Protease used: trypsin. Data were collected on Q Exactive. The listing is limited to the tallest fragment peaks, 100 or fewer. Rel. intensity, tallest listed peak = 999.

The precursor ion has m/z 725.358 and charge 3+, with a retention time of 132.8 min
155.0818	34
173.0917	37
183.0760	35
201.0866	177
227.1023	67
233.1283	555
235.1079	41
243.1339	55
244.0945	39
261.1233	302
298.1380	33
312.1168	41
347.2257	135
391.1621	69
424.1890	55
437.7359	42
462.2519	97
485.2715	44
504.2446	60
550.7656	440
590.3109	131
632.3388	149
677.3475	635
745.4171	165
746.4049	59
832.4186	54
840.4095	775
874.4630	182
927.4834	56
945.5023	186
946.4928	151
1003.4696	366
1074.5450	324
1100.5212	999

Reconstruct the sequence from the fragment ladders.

In neutral form, the 3+ precursor at m/z 725.358 has a mass of 2173.052 Da.

y series, reading in from the C-terminus, initial value water plus a proton (19.018):
y 347.2257: +328.2079 = residues not identified by this step
y 462.2519: +115.0262 = D
y 590.3109: +128.0590 = Q
y 677.3475: +87.0366 = S
y 840.4095: +163.0620 = Y
y 1003.4696: +163.0601 = Y
y 1100.5212: +97.0516 = P
Gap between the last y ion and the whole peptide (MH+): 1073.54 = residues not identified by this step

b series (read from the N-terminus; start 1.007, a proton):
b 485.2715: +484.2642 = residues not identified by this step
b 632.3388: +147.0673 = F
b 745.4171: +113.0783 = L/I
b 874.4630: +129.0459 = E
b 945.5023: +71.0393 = A
b 1074.5450: +129.0427 = E

Reading, N- to C-terminus: [gap 484.2642]FLEAEPYYSQD[gap 328.2079] (unresolved stretches are given as masses). L stands for leucine or isoleucine, which have the same mass.

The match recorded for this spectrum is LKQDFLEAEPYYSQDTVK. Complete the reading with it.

484.2642: LKQD, 484.265 by calculation
328.2079: TVK, 328.211 by calculation
Calculated mass 2173.058 Da; observed 2173.052 Da.

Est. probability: 99%
Fragment matches:
* 173.0917 = int. EA-CO
* 183.0760 = int. EA-H2O
* 201.0866 = int. EA
* 227.1023 = int. EP
* 233.1283 = int. PY-CO
* 243.1339 = int. LE
* 244.0945 = int. QD
* 261.1233 = int. PY
* 298.1380 = int. AEP
* 347.2257 = y3
* 391.1621 = int. QDF
* 424.1890 = int. PYY
* 437.7359 = b7++
* 462.2519 = y4
* 485.2715 = b4
* 504.2446 = int. QDFL
* 550.7656 = y9++
* 590.3109 = y5
* 632.3388 = b5
* 677.3475 = y6
* 745.4171 = b6
* 840.4095 = y7
* 874.4630 = b7
* 927.4834 = b8-H2O
* 945.5023 = b8
* 1003.4696 = y8
* 1074.5450 = b9
* 1100.5212 = y9